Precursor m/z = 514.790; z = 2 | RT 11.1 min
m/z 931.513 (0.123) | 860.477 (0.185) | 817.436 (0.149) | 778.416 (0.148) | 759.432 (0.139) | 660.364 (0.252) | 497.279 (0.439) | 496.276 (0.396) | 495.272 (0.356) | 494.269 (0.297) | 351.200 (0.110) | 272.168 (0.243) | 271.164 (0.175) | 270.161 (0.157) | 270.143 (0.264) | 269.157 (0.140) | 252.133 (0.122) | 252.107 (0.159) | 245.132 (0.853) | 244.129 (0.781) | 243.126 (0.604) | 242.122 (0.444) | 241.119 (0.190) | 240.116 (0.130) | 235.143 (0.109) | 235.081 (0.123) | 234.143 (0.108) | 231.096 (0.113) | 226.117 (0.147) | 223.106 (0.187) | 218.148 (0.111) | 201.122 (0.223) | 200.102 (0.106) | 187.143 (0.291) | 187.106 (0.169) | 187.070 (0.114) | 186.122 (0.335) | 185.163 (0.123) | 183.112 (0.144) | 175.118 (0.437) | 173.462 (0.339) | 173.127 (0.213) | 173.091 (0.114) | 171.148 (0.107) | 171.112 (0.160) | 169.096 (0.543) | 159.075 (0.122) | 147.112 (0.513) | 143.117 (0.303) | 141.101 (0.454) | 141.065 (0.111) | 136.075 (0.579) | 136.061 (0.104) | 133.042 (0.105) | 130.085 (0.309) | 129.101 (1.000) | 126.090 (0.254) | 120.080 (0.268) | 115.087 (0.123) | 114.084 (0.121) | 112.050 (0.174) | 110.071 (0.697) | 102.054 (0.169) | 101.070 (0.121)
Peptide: PATVAVNAASK
P(correct): 0.99
PTMs: none; Chemical formula: C44H77N13O15; Monoisotopic mass: 1027.5662 Da; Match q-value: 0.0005; Order taken from the database: A5-A9
Assigned peaks:
m/z 147.112: y1+ +K
m/z 234.143: y2+ +S
m/z 660.364: y7+
m/z 759.432: y8+ +V
m/z 860.477: y9+ +T
m/z 931.513: y10+ +A
m/z 169.096: b2+ +PA
m/z 270.143: b3+ +T
m/z 129.101: y1-H2O+
m/z 130.085: y1-NH3+
m/z 252.133: b3-H2O+
m/z 351.200: b4-H2O+
m/z 141.101: a2+

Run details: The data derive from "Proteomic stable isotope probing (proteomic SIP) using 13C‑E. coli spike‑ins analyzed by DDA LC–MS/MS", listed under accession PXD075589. Recorded for this sample: organism: mouse gut microbiome with Escherichia coli spike-in; material: feces peptides spiked with E. coli peptides; treatment: 13C-labeled E. coli peptide spike-in; dose: 50 atom% 13C. Proteins were cut into peptides with trypsin. Spectra were recorded on Orbitrap Fusion using HCD fragmentation.